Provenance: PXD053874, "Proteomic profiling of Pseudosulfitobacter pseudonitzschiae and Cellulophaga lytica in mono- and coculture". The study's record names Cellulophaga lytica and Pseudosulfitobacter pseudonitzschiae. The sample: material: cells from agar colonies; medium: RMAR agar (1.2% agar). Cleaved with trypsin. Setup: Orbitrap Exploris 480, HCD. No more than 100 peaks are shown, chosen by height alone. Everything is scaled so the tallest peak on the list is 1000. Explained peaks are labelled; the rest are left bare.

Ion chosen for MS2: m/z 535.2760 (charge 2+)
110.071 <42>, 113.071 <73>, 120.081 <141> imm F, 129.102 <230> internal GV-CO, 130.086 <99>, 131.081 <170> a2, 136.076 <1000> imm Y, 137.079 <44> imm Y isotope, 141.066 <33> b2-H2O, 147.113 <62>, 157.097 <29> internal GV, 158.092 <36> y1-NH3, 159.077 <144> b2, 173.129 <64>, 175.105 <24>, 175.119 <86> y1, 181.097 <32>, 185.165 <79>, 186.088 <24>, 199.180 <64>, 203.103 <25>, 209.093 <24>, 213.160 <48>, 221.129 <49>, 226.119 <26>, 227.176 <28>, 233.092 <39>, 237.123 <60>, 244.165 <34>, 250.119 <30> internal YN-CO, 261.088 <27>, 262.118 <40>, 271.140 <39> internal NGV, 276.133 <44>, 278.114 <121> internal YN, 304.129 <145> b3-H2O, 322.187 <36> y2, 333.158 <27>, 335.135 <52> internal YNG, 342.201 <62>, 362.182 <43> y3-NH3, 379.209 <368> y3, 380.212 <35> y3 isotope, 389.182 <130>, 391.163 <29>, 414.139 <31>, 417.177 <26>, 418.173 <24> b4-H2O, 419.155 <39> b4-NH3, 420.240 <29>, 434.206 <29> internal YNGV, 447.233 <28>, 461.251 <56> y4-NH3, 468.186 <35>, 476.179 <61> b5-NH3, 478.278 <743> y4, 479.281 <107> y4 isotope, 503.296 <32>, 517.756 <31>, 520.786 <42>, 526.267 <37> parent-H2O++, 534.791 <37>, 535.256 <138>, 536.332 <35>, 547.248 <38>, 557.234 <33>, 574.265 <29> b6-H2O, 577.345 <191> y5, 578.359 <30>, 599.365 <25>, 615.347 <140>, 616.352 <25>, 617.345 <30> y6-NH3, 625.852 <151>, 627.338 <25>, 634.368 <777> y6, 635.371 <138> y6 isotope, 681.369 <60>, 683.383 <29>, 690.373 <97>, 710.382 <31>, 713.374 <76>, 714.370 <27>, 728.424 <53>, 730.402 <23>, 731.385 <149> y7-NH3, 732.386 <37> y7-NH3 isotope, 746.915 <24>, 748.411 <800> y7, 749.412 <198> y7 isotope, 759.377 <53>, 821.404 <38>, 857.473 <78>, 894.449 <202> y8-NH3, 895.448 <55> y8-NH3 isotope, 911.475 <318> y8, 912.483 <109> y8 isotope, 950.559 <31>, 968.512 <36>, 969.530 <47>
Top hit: GTYNGVVGFR, probability 0.99
Mods: none
Calculated mass: 1068.5352 Da
Error: +2.1 ppm
Share of listed intensity explained: 71%
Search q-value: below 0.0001
Protein: OmpA/MotB domain protein (Celly_2609, F0R9T1)
Species: Cellulophaga lytica
Observed mass: 1068.537 Da
Residues the ladder does not order: G1-T2